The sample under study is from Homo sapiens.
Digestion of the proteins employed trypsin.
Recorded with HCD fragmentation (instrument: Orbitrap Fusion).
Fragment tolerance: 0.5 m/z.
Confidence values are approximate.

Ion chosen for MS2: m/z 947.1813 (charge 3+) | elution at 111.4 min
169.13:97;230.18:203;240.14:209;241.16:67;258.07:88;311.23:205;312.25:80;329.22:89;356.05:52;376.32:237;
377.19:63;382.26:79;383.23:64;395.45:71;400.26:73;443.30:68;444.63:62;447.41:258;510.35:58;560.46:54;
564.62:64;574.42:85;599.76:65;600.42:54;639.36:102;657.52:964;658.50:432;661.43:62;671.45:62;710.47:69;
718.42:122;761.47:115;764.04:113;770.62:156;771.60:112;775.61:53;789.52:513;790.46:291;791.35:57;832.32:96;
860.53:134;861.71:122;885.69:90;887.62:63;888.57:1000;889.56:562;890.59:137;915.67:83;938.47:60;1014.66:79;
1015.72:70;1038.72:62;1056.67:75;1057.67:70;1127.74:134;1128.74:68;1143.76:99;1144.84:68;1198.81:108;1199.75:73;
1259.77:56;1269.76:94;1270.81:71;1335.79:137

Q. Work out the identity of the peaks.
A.
* 376.32 = y1 +K[TMT6plex]
* 447.41 = y2 +A
* 560.46 = y3 +I
* 657.52 = y4 +P
* 329.22 = y4^2+
* 770.62 = y5 +I
* 885.69 = y6 +D
* 1014.66 = y7 +E
* 1143.76 = y8 +E
* 574.42 = b4
* 661.43 = b5 +S
* 718.42 = b6 +G
* 789.52 = b7 +A
* 888.57 = b8 +V
* 1056.67 = b10 +PA
* 1127.74 = b11 +A
* 1198.81 = b12 +A
* 1269.76 = b13 +A
* 764.04 = b15^2+ +QE
* 1038.72 = b10-18
* 761.47 = a7
* 860.53 = a8
* 377.19 = y1 13C
* 658.50 = y4 13C
* 790.46 = b7 13C
* 889.56 = b8 13C
* 1128.74 = b11 13C
* 1144.84 = y8 13C
* 1199.75 = b12 13C
* 1270.81 = b13 13C

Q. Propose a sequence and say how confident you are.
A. [TMT6plex]-GGVMSGAVPAAAAQEAVEEDIPIAK[TMT6plex] [0.99]

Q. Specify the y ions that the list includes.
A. y1, y2, y3, y4, y5, y6, y7 and y8.